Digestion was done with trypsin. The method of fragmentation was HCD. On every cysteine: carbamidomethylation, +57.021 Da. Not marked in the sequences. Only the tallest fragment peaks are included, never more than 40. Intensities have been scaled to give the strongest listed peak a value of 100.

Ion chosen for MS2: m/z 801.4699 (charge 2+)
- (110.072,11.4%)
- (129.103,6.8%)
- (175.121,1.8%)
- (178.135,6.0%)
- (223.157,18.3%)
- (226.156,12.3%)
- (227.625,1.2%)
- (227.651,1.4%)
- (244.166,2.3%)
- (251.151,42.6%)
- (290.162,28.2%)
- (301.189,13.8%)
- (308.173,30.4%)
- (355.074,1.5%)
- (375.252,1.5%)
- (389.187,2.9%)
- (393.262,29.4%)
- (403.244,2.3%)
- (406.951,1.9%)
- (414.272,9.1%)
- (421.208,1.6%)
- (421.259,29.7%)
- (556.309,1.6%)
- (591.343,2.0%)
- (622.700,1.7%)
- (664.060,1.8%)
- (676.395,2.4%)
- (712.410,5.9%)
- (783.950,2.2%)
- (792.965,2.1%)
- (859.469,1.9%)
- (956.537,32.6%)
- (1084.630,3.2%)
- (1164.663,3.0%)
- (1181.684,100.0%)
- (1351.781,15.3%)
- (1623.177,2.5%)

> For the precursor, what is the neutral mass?
From (m/z − 1.00728) × 2 we get 1600.925 Da.

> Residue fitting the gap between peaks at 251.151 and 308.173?
The interval measures 57.022 and matches glycine (G), residue mass 57.021.

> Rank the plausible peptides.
{"HLGIPKPFGPVINGR": "99%"}

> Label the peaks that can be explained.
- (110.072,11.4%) immonium H
- (129.103,6.8%) none
- (175.121,1.8%) y1
- (178.135,6.0%) none
- (223.157,18.3%) a2
- (226.156,12.3%) int(PK)
- (227.625,1.2%) none
- (227.651,1.4%) none
- (244.166,2.3%) none
- (251.151,42.6%) b2
- (290.162,28.2%) b3-H2O
- (301.189,13.8%) none
- (308.173,30.4%) b3
- (355.074,1.5%) none
- (375.252,1.5%) none
- (389.187,2.9%) none
- (393.262,29.4%) a4
- (403.244,2.3%) b4-H2O
- (406.951,1.9%) none
- (414.272,9.1%) none
- (421.208,1.6%) none
- (421.259,29.7%) b4
- (556.309,1.6%) none
- (591.343,2.0%) y11++
- (622.700,1.7%) none
- (664.060,1.8%) none
- (676.395,2.4%) y13++
- (712.410,5.9%) y7
- (783.950,2.2%) none
- (792.965,2.1%) p-NH3++
- (859.469,1.9%) y8
- (956.537,32.6%) y9
- (1084.630,3.2%) y10
- (1164.663,3.0%) y11-NH3
- (1181.684,100.0%) y11
- (1351.781,15.3%) y13
- (1623.177,2.5%) none

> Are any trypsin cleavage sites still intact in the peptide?
It has none.

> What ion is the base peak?
Identity of m/z 1181.684: y11 - the last 11 residues (PKPFGPVINGR), charge 1+.

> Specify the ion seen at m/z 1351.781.
Peak m/z 1351.781 -> y13: the last 13 residues (GIPKPFGPVINGR), charge 1+.

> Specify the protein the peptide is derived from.
Protein-arginine deiminase type-4 (PADI4, Q9UM07), residues 595 to 609.